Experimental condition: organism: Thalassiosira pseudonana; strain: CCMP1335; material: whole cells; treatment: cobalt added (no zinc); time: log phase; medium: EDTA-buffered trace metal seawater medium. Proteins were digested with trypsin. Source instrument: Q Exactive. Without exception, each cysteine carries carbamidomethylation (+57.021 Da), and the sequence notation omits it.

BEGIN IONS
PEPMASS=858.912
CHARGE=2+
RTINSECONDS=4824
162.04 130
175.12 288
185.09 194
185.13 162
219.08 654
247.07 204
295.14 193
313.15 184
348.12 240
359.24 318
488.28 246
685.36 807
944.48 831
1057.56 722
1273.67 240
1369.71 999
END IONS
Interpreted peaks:
y12	1369.71
y8	944.48
y12^2	685.36
y9	1057.56
a2	219.08
y3	359.24
y1	175.12
y4	488.28
b3	348.12
b2	247.07
internal-PS	185.09
internal-PSQ-H2O	295.14
internal-PSQ	313.15
internal-AI	185.13
First choice: DMTPSQLNNEVEAIR
Estimated confidence: 99%
Competing matches: nothing close
PTMs: none
Elemental formula: C70H117N21O27S
Calculated monoisotopic mass: 1715.8148 Da
Precursor neutral mass: 1715.809 Da
Residues the ladder does not order: D1-M2, P4-Q6, N8-V11, A13-I14